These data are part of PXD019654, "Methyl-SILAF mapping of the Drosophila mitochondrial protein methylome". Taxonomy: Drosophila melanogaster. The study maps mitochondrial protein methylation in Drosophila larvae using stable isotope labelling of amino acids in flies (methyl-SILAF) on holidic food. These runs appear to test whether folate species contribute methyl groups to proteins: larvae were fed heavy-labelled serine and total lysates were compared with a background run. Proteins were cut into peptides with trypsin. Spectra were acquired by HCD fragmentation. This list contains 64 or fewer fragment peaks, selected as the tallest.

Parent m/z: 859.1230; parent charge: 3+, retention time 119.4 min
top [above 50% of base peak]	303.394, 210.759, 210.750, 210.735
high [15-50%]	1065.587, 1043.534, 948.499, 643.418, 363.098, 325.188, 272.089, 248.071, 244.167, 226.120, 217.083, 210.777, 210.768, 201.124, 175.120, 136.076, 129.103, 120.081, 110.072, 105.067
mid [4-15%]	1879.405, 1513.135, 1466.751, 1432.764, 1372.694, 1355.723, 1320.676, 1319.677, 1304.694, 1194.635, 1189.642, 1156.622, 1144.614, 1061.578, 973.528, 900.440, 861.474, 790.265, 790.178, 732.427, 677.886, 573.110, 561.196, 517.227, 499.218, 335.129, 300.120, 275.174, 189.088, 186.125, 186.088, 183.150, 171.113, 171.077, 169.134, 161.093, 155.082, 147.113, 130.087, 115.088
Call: TSEQALLDTIAKDGAISEASDAKLK
P(correct): 99%
Modifications: none; Molecular formula: C109H187N29O42; Precursor mass error: +3.2 ppm; Explained intensity: 21%; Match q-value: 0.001; Protein's organism: Drosophila melanogaster; Residues the ladder does not order: T1-S2, E3-Q4, L7-A11, K12-D13, G14-A15, A19-L24
Matched peaks: 129.103 (y1-H2O); 130.087 (y1-NH3); 147.113 (y1); 161.093 (a2); 171.077 (b2-H2O); 189.088 (b2); 300.120 (b3-H2O); 499.218 (b5-H2O); 517.227 (b5); 732.427 (y7); 861.474 (y8); 948.499 (y9); 973.528 (y19++); 1061.578 (y10); 1065.587 (y21++); 1189.642 (y12); 1432.764 (y14)